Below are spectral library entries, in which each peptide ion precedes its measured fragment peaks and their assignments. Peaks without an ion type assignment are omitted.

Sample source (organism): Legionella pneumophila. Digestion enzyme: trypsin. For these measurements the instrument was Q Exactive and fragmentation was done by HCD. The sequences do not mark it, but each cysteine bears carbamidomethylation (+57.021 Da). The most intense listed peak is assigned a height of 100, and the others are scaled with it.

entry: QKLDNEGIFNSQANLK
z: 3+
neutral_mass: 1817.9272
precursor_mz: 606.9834
m_z: [101.071, 102.055, 120.081, 129.102, 130.086, 143.118, 147.113, 171.113, 186.087, 187.071, 200.103, 200.139, 201.123, 202.082, 216.098, 228.134, 229.118, 230.077, 234.124, 239.150, 240.134, 244.093, 260.197, 262.119, 301.114, 343.161, 349.151, 353.218, 357.213, 374.240, 379.196, 384.187, 384.678, 393.193, 401.177, 428.250, 445.277, 452.728, 468.245, 514.263, 556.309, 573.336, 582.287, 642.356, 660.368, 710.348, 711.332, 756.400, 757.384, 767.368, 768.349, 774.411, 785.379, 880.453, 881.439, 898.463, 903.471, 904.452, 921.479, 1091.585]
i: [7.0, 6.0, 100.0, 16.6, 5.9, 7.3, 13.7, 7.1, 5.4, 4.0, 4.6, 6.4, 4.9, 4.3, 4.4, 4.5, 4.7, 7.7, 4.1, 5.3, 8.6, 3.8, 7.2, 14.4, 2.9, 2.8, 3.6, 3.6, 4.4, 13.4, 2.7, 6.9, 3.2, 3.1, 4.6, 3.2, 21.8, 3.9, 5.2, 2.9, 7.5, 11.9, 4.8, 3.3, 41.0, 2.8, 2.8, 4.5, 12.8, 16.5, 13.0, 48.0, 24.0, 13.3, 7.6, 11.5, 3.0, 18.2, 51.0, 3.0]
label: ["a1", "imm. E", "b2-H2O^2", "y1-H2O", "y1-NH3", "int(GI-CO)", "y1", "int(GI)", "int(AN)", "int(EG)", "int(QA)", "int(NL-CO)", "int(LD-CO)", "int(NS)", "int(SQ)", "int(NL)", "int(LD)", "int(DN)", "int(FN-CO)", "b2-H2O", "b2-NH3", "int(NE)", "y2", "int(FN)", "int(NEG)", "int(LDN)", "int(FNS)", "b3-NH3", "y3-NH3", "y3", "y7-NH3^2", "b7-H2O^2", "b7-NH3^2", "b7^2", "int(NSQA)", "y4-NH3", "y4", "y8-NH3^2", "b4-NH3", "b9-H2O^2", "y5-NH3", "y5", "b5-NH3", "y6-H2O", "y6", "b6-H2O", "b6-NH3", "y7-H2O", "y7-NH3", "b7-H2O", "b7-NH3", "y7", "b7", "b8-H2O", "b8-NH3", "b8", "y8-H2O", "y8-NH3", "y8", "y10"]
ID confidence: 99%

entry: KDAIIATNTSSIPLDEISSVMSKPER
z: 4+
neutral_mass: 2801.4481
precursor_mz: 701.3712
m_z: [157.133, 173.092, 173.128, 175.119, 183.149, 185.128, 198.087, 199.181, 201.123, 211.144, 215.139, 216.098, 227.175, 229.118, 243.133, 244.129, 245.077, 300.155, 326.171, 358.161, 387.223, 401.214, 428.250, 455.213, 455.753, 464.758, 499.269, 529.310, 529.940, 541.334, 568.297, 612.371, 616.341, 631.825, 655.331, 689.338, 695.408, 713.419, 745.879, 747.382, 785.400, 794.406, 827.462, 846.452, 850.948, 894.463, 928.510, 933.483, 937.980, 1020.514, 1084.564, 1102.573, 1133.597, 1262.638, 1377.668, 1587.804]
i: [3.4, 4.6, 6.7, 7.6, 18.5, 4.0, 3.6, 3.6, 6.9, 10.9, 4.6, 5.5, 3.2, 4.2, 3.0, 3.3, 4.5, 3.4, 11.4, 4.2, 3.8, 18.5, 8.1, 17.5, 3.9, 6.6, 4.5, 4.3, 28.5, 14.2, 8.2, 9.9, 9.3, 4.1, 3.1, 15.8, 3.4, 6.6, 9.4, 14.8, 4.3, 100.0, 9.3, 5.1, 6.2, 6.3, 2.9, 9.0, 6.0, 25.6, 19.2, 8.7, 5.2, 3.6, 6.6, 3.4]
label: ["int(AI-CO)", "int(AT)", "int(SI-CO)", "y1", "int(IP-CO)", "int(AI)", "int(TN-H2O)", "int(II-CO)", "int(SI)", "int(IP)", "int(EI-CO)", "int(TN)", "int(II)", "int(LD)", "int(EI)", "b2", "int(DE)", "int(DAI)", "int(PLD)", "int(LDE)", "int(ISSV)", "y3", "b4", "int(PLDE)", "b9-H2O^2", "b9^2", "b10-H2O^2", "y4", "y14^3", "b5", "int(PLDEI)", "b6", "y5", "y11^2", "int(PLDEIS)", "y12^2", "b7-H2O", "b7", "y13^2", "y6", "y14-H2O^2", "y14^2", "b8", "y7", "y15^2", "y16^2", "b9", "y8", "y17^2", "y9", "b11-H2O", "b11", "y10", "y11", "y12", "y14"]
ID confidence: 99%

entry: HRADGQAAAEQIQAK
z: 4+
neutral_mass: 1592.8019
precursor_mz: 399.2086
m_z: [101.072, 102.056, 110.072, 115.087, 129.103, 130.087, 143.082, 147.113, 173.093, 200.103, 200.140, 201.087, 218.150, 240.098, 242.150, 258.109, 308.161, 328.198, 329.182, 333.160, 346.209, 359.673, 368.678, 370.209, 404.197, 439.716, 459.293, 480.231, 504.238, 537.253, 570.325, 587.352, 665.313, 698.385, 708.354, 716.394, 736.349, 779.393, 787.434, 807.388, 878.424]
i: [23.7, 32.6, 43.5, 2.5, 21.7, 8.3, 4.8, 18.6, 7.9, 2.7, 16.2, 9.2, 24.7, 7.9, 8.5, 4.5, 4.3, 13.5, 23.6, 56.3, 16.2, 2.5, 100.0, 2.4, 56.4, 19.1, 30.9, 6.6, 5.6, 2.3, 24.8, 16.9, 21.9, 5.9, 4.3, 5.4, 16.4, 4.2, 2.4, 9.7, 5.5]
label: ["imm. Q", "imm. E", "imm. H", "int(AA-CO)", "y1-H2O", "y1-NH3", "int(AA)", "y1", "int(AE-CO)", "int(QA)", "y2-H2O", "int(AE)", "y2", "int(EQ-H2O)", "int(QI)", "int(EQ)", "y12^4", "y3-H2O", "y3-NH3", "b6^2", "y3", "b7-H2O^2", "b7^2", "int(QIQ)", "b8^2", "b9^2", "y4", "b4", "b10^2", "b5", "y5-NH3", "y5", "b6", "y6-H2O", "a7", "y6", "b7", "a8", "y7", "b8", "b9"]
ID confidence: 99%

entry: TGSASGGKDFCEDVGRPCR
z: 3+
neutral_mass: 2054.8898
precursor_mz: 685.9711
m_z: [112.087, 131.082, 145.061, 159.076, 175.119, 186.124, 198.087, 216.098, 218.113, 228.098, 246.108, 289.150, 299.135, 303.130, 317.145, 323.166, 358.172, 372.700, 386.166, 404.177, 430.213, 432.202, 443.188, 494.735, 574.750, 604.269, 628.299, 633.280, 648.284, 652.288, 679.967, 705.798, 727.366, 744.393, 761.342, 769.846, 798.356, 812.854, 818.355, 826.867, 842.392, 852.862, 861.377, 861.873, 870.383, 896.896, 897.390, 905.902, 949.418, 977.928, 1197.482, 1312.510]
i: [2.0, 24.9, 4.1, 49.9, 14.4, 4.2, 5.8, 1.7, 4.6, 38.2, 36.4, 1.8, 23.5, 2.3, 8.2, 1.8, 3.8, 77.6, 8.3, 2.1, 7.1, 11.7, 1.6, 2.0, 5.6, 28.4, 8.7, 47.4, 43.5, 36.1, 36.6, 32.5, 2.0, 24.3, 8.8, 12.8, 27.4, 2.3, 4.4, 81.1, 1.6, 2.1, 6.2, 10.1, 100.0, 1.7, 4.6, 32.3, 19.8, 9.3, 1.6, 8.3]
label: ["imm. R-NH3", "a2", "int(GS)", "b2", "y1", "int(GK)", "int(GSA-H2O)", "int(GSA)", "a3", "b3-H2O", "b3", "a4", "b4-H2O", "int(GSAS)", "b4", "y5^2", "int(GGKD)", "y6^2", "b5-H2O", "b5", "y7^2", "y3", "b6-H2O", "y8^2", "y9^2", "y16^3", "b8-H2O", "y17^3", "y10^2", "y18^3", "p-H2O^3", "y11^2", "y6-NH3", "y6", "b9", "y12^2", "y13^2", "b16^2", "y14-NH3^2", "y14^2", "y7-NH3", "b17-NH3^2", "b17^2", "y15-NH3^2", "y15^2", "y16-H2O^2", "y16-NH3^2", "y16^2", "y17^2", "y18^2", "b12", "b13"]
ID confidence: 99%

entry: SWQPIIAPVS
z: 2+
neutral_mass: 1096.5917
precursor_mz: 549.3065
m_z: [101.072, 106.050, 159.092, 187.108, 205.119, 246.124, 268.166, 274.119, 282.181, 284.161, 302.171, 324.229, 339.203, 355.198, 373.209, 384.167, 395.266, 402.178, 452.288, 499.230, 584.320, 591.387, 612.315, 696.431, 707.389, 725.400, 768.441, 778.426, 796.437]
i: [66.0, 28.6, 15.4, 4.7, 23.5, 47.9, 55.1, 65.6, 7.9, 13.7, 96.8, 43.1, 17.3, 4.9, 100.0, 9.1, 38.6, 45.7, 4.7, 9.5, 4.9, 4.7, 23.5, 4.4, 5.1, 29.2, 4.8, 14.1, 43.0]
label: ["imm. Q", "y1", "imm. W", "y2-H2O", "y2", "a2", "int(APV)", "b2", "int(IAP)", "y3-H2O", "y3", "int(PII)", "int(QPI)", "y4-H2O", "y4", "b3-H2O", "int(PIIA)", "b3", "int(QPII)", "b4", "a5", "int(PIIAPV)", "b5", "y7", "b6-H2O", "b6", "a7", "b7-H2O", "b7"]
ID confidence: 99%